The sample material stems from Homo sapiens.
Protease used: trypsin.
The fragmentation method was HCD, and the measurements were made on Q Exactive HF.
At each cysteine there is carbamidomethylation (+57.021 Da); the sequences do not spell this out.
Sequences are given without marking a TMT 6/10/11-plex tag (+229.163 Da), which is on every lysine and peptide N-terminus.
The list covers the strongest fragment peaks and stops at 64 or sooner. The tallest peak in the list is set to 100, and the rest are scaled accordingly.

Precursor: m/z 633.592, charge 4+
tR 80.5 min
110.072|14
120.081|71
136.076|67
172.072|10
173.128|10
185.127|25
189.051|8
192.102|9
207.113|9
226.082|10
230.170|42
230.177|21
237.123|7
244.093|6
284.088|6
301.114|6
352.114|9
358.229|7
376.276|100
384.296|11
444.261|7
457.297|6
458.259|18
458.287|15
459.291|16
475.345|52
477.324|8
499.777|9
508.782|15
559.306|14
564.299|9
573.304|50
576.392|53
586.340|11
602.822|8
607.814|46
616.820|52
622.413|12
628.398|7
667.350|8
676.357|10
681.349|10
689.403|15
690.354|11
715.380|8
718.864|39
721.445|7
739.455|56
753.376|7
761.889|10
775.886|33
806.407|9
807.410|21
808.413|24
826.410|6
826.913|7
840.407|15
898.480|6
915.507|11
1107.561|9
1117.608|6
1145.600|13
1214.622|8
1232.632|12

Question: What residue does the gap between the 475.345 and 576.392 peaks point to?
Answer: They sit 101.047 apart, and that matches threonine (T) (residue mass 101.048).

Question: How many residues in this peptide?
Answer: Its length is 18 residues.

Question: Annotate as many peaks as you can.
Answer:
- 376.28: y1
- 475.35: y2
- 576.39: y3
- 739.46: y4
- 628.40: b3
- 915.51: b6
- 458.26: b6²⁺
- 508.78: b7²⁺
- 1145.60: b8
- 573.30: b8²⁺
- 1232.63: b9
- 616.82: b9²⁺
- 690.35: b10²⁺
- 718.86: b11²⁺
- 775.89: b12²⁺
- 840.41: b13²⁺
- 721.45: y4-H2O
- 898.48: b6-NH3
- 499.78: b7-H2O²⁺
- 564.30: b8-H2O²⁺
- 1214.62: b9-H2O
- 607.81: b9-H2O²⁺
- 681.35: b10-H2O²⁺
- 1117.61: a8
- 172.07: int GN
- 226.08: int NE-H2O
- 244.09: int NE
- 301.11: int GNE
- 120.08: immonium F
- 136.08: immonium Y
- 230.17: intact tag

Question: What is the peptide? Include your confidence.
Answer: RLEASETESFGNEIYTVK
Confidence: high, 99%
Could also be: none found

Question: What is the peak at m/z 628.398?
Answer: The identity of the m/z 628.398 peak is b3: the first 3 residues (RLE), charge 1+.

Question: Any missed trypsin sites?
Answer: Yes; the enzyme missed 1, after R1.